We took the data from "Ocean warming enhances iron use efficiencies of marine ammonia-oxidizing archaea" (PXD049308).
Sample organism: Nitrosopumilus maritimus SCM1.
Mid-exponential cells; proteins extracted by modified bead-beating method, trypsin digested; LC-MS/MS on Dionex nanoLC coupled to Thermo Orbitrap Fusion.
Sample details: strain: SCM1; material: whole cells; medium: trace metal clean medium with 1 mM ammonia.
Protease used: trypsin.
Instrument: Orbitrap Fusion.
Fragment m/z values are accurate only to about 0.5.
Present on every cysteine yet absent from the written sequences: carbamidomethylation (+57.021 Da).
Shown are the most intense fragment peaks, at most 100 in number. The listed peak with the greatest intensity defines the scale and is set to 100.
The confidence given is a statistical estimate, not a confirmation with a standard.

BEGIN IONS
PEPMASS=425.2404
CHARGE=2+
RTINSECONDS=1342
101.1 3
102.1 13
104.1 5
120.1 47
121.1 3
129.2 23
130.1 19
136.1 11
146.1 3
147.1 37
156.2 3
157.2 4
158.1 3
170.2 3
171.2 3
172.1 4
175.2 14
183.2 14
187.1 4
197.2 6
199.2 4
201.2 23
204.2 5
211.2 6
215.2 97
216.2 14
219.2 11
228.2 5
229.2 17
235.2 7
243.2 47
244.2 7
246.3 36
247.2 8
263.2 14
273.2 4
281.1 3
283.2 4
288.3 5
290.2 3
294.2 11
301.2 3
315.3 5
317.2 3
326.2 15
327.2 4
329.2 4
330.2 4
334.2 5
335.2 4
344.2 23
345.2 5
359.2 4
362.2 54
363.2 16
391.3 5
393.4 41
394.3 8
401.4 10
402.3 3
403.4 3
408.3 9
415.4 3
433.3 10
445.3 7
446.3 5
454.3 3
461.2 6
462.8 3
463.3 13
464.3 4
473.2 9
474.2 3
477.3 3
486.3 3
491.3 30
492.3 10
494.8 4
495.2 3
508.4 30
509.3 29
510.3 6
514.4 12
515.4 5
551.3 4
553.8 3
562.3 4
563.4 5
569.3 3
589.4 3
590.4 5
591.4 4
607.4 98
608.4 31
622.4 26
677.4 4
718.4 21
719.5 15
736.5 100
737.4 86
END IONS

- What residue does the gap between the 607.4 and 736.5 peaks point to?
  Gap 129.1: glutamate (E), residue mass 129.0.

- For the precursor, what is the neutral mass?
  From (m/z − 1.00728) × 2 we get 848.466 Da.

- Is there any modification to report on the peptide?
  No modification to report.

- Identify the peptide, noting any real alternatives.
  IEVDFVK
Probability: 99%

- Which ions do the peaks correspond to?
  120.1 [immonium F], 129.2 [y1-H2O], 147.1 [y1], 215.2 [a2], 228.2 [y2-H2O], 229.2 [y2-NH3], 243.2 [b2], 246.3 [y2], 393.4 [y3], 394.3 [y3 M+1], 508.4 [y4], 589.4 [y5-H2O], 590.4 [y5-NH3], 607.4 [y5], 608.4 [y5 M+1], 718.4 [y6-H2O], 736.5 [y6]

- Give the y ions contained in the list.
  y1, y2, y3, y4, y5 and y6.

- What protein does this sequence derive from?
  NADH dehydrogenase (Ubiquinone) 30 kDa subunit (Nmar_0278, A9A346), residues 56 to 62.

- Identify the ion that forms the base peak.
  m/z 736.5 represents y6, namely the last 6 residues (EVDFVK), charge 1+.